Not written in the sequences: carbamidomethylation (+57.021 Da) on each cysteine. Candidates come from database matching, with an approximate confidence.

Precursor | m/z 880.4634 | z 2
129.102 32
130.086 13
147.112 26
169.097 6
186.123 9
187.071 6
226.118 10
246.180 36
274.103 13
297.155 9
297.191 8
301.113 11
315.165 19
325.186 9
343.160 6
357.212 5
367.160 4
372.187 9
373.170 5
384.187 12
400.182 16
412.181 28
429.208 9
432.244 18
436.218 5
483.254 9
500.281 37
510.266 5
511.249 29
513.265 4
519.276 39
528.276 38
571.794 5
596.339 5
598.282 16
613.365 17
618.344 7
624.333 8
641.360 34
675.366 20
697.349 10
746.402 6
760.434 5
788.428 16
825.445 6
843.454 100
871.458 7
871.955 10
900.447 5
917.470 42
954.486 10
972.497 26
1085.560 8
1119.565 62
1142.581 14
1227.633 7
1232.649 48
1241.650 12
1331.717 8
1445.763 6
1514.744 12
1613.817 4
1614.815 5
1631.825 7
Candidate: KGENVIFEPAGVSGEVK, probability 0.99
Elemental formula: C78H126N20O26
Calculated mass: 1758.9152 Da
Share of listed intensity explained: 91%
Source protein: Elongation factor 1-alpha (tuf, O27132)
Taxon: Methanothermobacter thermautotrophicus
Precursor neutral mass: 1758.912 Da
Assigned peaks: 129.102: y1-18, 130.086: y1-17, 147.112: y1, 169.097: b2-17, 186.123: b2, 187.071: int GE, 226.118: int PAG, 246.180: y2, 274.103: int SGE, 297.155: b3-18, 301.113: int GEN, 315.165: b3, 325.186: int PAGV, 343.160: int ENV, 357.212: y3-18, 373.170: int VSGE, 400.182: int GENV, 412.181: b4-17, 429.208: b4, 432.244: y4, 500.281: a5, 510.266: b5-18, 511.249: b5-17, 519.276: y5, 528.276: b5, 571.794: b11^2+, 613.365: a6, 618.344: y6, 624.333: b6-17, 641.360: b6, 675.366: y7, 746.402: y8, 760.434: a7, 788.428: b7, 825.445: y9-18, 843.454: y9, 871.458: precursor-18^2+, 871.955: precursor-17^2+, 900.447: b8-17, 917.470: b8, 954.486: y10-18, 972.497: y10, 1085.560: b10, 1119.565: y11, 1142.581: b11, 1232.649: y12, 1241.650: b12, 1331.717: y13, 1445.763: y14, 1514.744: b15, 1613.817: b16, 1614.815: b16 13C, 1631.825: y16

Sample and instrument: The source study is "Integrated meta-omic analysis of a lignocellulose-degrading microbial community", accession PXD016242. The digestion used trypsin. Peptides were fragmented with HCD and the spectra were recorded on Q Exactive.